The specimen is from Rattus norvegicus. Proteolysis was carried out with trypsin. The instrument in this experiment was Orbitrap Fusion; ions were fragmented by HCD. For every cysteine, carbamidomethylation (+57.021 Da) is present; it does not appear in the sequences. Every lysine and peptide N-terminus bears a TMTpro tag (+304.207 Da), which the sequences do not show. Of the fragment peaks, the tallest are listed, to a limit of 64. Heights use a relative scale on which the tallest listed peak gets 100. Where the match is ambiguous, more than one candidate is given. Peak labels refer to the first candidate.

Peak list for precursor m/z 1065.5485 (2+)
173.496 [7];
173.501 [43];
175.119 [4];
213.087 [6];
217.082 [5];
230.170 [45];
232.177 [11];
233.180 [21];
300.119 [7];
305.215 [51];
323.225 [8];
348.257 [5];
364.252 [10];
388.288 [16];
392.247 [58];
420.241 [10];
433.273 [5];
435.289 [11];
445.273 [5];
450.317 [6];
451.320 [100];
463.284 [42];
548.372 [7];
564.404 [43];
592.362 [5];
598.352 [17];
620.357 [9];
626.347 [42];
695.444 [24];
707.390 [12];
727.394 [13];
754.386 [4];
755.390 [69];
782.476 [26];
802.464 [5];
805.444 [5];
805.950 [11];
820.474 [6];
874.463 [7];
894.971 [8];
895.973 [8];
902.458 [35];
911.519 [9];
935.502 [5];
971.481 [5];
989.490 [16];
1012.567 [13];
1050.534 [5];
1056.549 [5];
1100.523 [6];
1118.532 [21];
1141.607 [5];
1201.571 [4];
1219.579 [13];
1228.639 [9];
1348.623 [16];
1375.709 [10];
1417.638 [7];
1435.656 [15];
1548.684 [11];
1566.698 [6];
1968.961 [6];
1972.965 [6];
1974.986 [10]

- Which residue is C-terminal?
  Lysine (K)

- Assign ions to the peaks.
  451.320 [y(1)], 755.390 [b(4)], 392.247 [b(1)], 305.215 [tag ion], 564.404 [y(2)], 626.347 [b(3)], 463.284 [b(2)], 902.458 [b(5)], 782.476 [y(4)], 695.444 [y(3)], 1118.532 [b(7)], 598.352 [a(3)], 989.490 [b(6)], 1348.623 [b(9)], 1435.656 [b(10)], 727.394 [a(4)], 1012.567 [y(6)], 1219.579 [b(8)], 435.289 [a(2)], 1548.684 [b(11)-H2O], 364.252 [a(1)], 1375.709 [y(9)], 1228.639 [y(8)], 911.519 [y(5)], 874.463 [a(5)], 1417.638 [b(10)-H2O], 1566.698 [b(11)], 1100.523 [b(7)-H2O], 1141.607 [y(7)], 1056.549 [precursor-H2O++], 971.481 [b(6)-H2O], 445.273 [b(2)-H2O], 217.082 [internal SE], 1201.571 [b(8)-H2O]

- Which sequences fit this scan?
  {"SAYEFSETESMLK": "99%"}

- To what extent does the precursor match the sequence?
  Error in ppm: -1.1 (calculated m/z 1065.5497).